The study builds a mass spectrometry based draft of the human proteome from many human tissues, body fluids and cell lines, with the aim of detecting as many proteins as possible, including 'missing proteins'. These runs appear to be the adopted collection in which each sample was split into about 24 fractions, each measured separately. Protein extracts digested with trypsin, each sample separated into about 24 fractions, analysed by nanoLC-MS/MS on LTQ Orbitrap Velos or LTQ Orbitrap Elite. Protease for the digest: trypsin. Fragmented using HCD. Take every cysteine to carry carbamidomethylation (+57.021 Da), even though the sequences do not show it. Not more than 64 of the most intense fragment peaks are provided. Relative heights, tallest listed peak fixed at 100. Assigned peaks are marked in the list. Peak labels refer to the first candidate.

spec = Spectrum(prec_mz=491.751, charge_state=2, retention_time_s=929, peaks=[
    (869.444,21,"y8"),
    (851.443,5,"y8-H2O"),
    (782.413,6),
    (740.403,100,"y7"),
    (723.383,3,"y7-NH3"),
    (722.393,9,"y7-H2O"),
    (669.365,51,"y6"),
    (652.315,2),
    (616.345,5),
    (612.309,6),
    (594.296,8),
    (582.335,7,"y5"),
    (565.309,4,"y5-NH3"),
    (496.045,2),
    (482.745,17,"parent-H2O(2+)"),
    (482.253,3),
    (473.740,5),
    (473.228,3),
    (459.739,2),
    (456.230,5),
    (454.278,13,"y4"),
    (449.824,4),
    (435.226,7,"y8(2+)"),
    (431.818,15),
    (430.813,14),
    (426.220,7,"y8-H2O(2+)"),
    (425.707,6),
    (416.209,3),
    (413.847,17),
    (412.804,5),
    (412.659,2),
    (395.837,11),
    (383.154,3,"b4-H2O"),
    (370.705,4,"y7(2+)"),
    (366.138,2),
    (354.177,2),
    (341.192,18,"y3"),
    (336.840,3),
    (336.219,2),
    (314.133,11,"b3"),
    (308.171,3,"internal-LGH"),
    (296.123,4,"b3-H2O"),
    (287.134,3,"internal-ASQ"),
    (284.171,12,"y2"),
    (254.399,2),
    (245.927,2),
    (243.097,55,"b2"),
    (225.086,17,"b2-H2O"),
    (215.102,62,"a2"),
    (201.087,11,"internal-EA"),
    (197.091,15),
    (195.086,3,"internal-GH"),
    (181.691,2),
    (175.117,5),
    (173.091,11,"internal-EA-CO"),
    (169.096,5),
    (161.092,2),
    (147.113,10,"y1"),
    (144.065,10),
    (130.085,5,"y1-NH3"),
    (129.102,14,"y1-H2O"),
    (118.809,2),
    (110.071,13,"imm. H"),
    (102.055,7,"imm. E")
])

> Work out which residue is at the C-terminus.
Lysine, i.e. K.

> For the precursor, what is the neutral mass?
From (m/z − 1.00728) × 2 we get 981.487 Da.

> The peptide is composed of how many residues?
9 residues.

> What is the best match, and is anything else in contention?
[Acetyl]-AEASQLGHK
Estimated confidence: very strong, 99%

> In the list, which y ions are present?
y1, y2, y3, y4, y5, y6, y7 and y8.

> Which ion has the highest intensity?
The peak at m/z 740.403 belongs to y7, i.e. the last 7 residues (ASQLGHK), charge 1+.